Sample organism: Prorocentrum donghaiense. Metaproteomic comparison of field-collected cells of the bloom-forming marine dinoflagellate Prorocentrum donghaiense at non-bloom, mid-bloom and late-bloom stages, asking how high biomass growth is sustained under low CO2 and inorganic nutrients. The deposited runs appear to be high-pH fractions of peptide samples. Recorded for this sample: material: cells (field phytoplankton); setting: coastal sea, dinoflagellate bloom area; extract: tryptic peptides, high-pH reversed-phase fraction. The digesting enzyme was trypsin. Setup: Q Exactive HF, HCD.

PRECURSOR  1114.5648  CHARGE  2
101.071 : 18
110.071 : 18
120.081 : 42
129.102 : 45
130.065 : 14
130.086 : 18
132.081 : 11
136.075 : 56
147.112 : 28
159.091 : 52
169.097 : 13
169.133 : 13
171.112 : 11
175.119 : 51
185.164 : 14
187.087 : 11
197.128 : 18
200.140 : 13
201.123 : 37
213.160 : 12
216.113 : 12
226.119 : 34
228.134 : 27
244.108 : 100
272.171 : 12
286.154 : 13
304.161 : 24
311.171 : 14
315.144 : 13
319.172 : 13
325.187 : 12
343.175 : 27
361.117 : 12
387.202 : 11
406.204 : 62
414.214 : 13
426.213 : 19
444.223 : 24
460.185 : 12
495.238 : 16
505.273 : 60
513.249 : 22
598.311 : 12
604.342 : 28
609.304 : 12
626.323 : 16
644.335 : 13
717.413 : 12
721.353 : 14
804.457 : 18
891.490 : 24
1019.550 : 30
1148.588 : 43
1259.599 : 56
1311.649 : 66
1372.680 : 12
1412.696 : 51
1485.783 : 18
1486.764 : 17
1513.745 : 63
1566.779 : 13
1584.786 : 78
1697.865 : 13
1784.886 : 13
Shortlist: {"GWVTSIATTYEQSSLVVSGSR": 0.99}
Calculated monoisotopic mass: 2227.1121 Da; Precursor error: +1.3 ppm; Bonds covered: 17 of 20; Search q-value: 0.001; Precursor neutral mass: 2227.115 Da; Order not shown by the fragments: G1-W2, S14-L15, G19-S20
Explained peaks: 101.071 [immonium Q]; 136.075 [immonium Y]; 159.091 [immonium W]; 175.119 [y1+]; 185.164 [internal LV-CO]; 201.123 [internal VT]; 213.160 [internal LV]; 216.113 [a2+]; 244.108 [b2+]; 286.154 [internal WV]; 319.172 [y3+]; 343.175 [b3+]; 387.202 [internal WVT]; 406.204 [y4+]; 426.213 [b4-H2O+]; 444.223 [b4+]; 505.273 [y5+]; 513.249 [b5-H2O+]; 604.342 [y6+]; 626.323 [b6-H2O+]; 644.335 [b6+]; 804.457 [y8+]; 891.490 [y9+]; 1019.550 [y10+]; 1148.588 [y11+]; 1311.649 [y12+]; 1412.696 [y13+]; 1513.745 [y14+]; 1566.779 [y15-H2O+]; 1584.786 [y15+]; 1697.865 [y16+]; 1784.886 [y17+]